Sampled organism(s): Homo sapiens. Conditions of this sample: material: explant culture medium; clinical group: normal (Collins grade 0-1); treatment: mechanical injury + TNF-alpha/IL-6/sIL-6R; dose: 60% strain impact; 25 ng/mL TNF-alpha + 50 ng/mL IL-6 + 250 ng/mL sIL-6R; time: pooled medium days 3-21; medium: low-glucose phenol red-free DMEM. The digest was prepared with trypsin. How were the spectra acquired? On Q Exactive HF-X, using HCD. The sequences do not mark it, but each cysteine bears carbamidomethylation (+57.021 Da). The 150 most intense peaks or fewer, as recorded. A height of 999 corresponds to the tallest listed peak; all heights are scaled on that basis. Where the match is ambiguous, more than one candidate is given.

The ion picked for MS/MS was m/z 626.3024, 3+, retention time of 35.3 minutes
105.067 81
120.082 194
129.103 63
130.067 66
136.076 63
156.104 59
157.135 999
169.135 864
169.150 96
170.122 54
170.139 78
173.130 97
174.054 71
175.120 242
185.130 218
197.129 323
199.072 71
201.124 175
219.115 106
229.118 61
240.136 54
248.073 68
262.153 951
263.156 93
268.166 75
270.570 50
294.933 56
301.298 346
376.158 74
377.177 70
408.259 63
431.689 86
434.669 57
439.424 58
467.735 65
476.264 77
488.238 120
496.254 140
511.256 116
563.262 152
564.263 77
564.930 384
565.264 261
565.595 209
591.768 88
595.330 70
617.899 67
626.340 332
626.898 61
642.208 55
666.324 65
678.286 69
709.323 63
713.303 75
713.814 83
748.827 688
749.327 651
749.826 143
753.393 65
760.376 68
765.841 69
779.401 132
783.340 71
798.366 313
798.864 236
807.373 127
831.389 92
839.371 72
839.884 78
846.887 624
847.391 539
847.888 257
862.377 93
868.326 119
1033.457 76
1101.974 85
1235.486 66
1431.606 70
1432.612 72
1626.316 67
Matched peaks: 175.120 -> y1 +R; 262.153 -> y2 +S; 377.177 -> y3 +D; 563.262 -> y4 +W; 678.286 -> y5 +D; 862.377 -> y7 +PS; 431.689 -> y7 2+; 713.303 -> y12 2+; 748.827 -> y13 2+ +A; 798.366 -> y14 2+ +V; 846.887 -> y15 2+ +P; 564.930 -> y15 3+; 185.130 -> b2 +AI; 157.135 -> a2; 169.135 -> int(PV-CO); 197.129 -> int(PV); 268.166 -> int(PVA); 170.139 -> int(PV-CO) M+1; 263.156 -> y2 M+1; 564.263 -> y4 M+1; 565.264 -> y15 3+ M+1; 565.595 -> y15 3+ M+2; 749.327 -> y13 2+ M+1; 749.826 -> y13 2+ M+2; 798.864 -> y14 2+ M+1; 847.391 -> y15 2+ M+1; 847.888 -> y15 2+ M+2
Proposed peptide: AIPVAQDLNAPSDWDSR with a sodium ion in place of a proton (+21.982 Da) (unlocalised)
Est. probability: 0.90
Protein: Osteopontin (SPP1, P10451)
Residues: 204-220
Protein's organism: Homo sapiens